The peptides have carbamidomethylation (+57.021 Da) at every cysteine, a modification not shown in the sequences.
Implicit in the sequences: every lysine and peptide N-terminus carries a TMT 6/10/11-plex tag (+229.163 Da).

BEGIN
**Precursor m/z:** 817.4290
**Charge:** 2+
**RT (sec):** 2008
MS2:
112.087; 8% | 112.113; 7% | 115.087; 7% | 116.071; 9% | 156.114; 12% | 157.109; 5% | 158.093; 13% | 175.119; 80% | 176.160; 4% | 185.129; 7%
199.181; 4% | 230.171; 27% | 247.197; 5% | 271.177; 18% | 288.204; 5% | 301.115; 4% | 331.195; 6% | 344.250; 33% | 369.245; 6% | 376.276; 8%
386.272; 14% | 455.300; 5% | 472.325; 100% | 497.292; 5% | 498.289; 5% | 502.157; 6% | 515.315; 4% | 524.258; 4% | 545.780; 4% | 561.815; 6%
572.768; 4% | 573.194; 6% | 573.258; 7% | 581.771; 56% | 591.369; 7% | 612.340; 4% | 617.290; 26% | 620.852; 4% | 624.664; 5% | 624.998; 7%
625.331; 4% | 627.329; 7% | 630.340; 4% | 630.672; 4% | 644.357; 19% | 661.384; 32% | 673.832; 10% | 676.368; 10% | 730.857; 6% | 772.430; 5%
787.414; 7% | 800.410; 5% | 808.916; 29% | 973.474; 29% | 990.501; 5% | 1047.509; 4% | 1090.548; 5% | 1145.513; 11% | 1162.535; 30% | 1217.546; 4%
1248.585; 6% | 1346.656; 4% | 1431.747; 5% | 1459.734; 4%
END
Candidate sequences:
#1 REEW(+31.99)ANDALLR, probability 90%
Molecular formula: C67[13C]4H113N20[15N]O23
Bond coverage: 9 of 10
Protein match: Ecto-ADP-ribosyltransferase 3 (Art3, Q8R2G4)
Location: 57-67
Observed mass: 1632.843 Da
Peak labels:
175.119 → y1
288.204 → y2
472.325 → y4
772.430 → y7
990.501 → y8
1248.585 → y10
386.272 → b1
515.315 → b2
644.357 → b3
1047.509 → b6
524.258 → b6(2+)
1162.535 → b7
581.771 → b7(2+)
617.290 → b8(2+)
1346.656 → b9
673.832 → b9(2+)
1459.734 → b10
157.109 → y1-18
158.093 → y1-17
271.177 → y2-17
455.300 → y4-17
973.474 → y8-17
498.289 → b2-17
627.329 → b3-17
1145.513 → b7-17
572.768 → b7-18(2+)
573.258 → b7-17(2+)
1431.747 → a10
808.916 → p-17(2+)
185.129 → internal AL
301.115 → internal AND
112.087 → imm. R-17
230.171 → whole tag

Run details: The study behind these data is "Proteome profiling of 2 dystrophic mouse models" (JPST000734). The sample was taken from Mus musculus. Conditions of this sample: strain: C57BL/6 background; material: tibialis anterior muscle; health: mixed: healthy and Duchenne muscular dystrophy models; time: 16 weeks of age; multiplexed genotypes: wild type, mdx, mdx52 (3 mice each); fraction: IEF fraction 54. The digestion used trypsin. The mass spectrometer used was Q Exactive, with HCD as the fragmentation method.